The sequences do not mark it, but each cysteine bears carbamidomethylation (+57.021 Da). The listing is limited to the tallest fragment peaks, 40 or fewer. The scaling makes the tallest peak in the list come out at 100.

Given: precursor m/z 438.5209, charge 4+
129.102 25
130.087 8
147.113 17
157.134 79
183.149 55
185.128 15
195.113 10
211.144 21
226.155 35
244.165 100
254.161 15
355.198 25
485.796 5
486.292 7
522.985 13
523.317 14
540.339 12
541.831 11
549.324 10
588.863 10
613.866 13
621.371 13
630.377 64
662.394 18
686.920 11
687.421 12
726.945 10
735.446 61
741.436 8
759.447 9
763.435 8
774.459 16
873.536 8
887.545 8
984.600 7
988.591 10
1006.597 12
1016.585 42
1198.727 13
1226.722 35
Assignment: ALPPLPRPPTPKLEPK, probability 99%
Modifications: none
Chemical formula: C83H139N21O20
Monoisotopic mass: 1750.0505 Da
Intensity explained: 72%
Backbone bonds with an ion: 8 of 15
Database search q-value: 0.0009
Source protein: NAD-dependent protein deacylase sirtuin-6 (SIRT6, Q8N6T7)
Neutral mass: 1750.054 Da
Order not shown by the fragments: A1-L2, P6-R7, P8-K12, L13-E14
Marked peaks:
129.102 25 y1-H2O
130.087 8 y1-NH3
147.113 17 y1
157.134 79 a2
183.149 55 internal LP-CO
185.128 15 b2
195.113 10 internal PP
211.144 21 internal LP
226.155 35 y2-H2O
244.165 100 y2
254.161 15 internal PR
355.198 25 y3-H2O
485.796 5 ?
486.292 7 y4
522.985 13 y14^3
523.317 14 y14^3 iso1
540.339 12 ?
541.831 11 ?
549.324 10 ?
588.863 10 ?
613.866 13 ?
621.371 13 y11-H2O^2
630.377 64 y11^2
662.394 18 ?
686.920 11 y12^2
687.421 12 y12^2 iso1
726.945 10 ?
735.446 61 y13^2
741.436 8 ?
759.447 9 ?
763.435 8 ?
774.459 16 ?
873.536 8 ?
887.545 8 ?
984.600 7 ?
988.591 10 y9-H2O
1006.597 12 y9
1016.585 42 ?
1198.727 13 ?
1226.722 35 ?

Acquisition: The sample comes from Homo sapiens. Digested with trypsin. Setup: Q Exactive HF, HCD.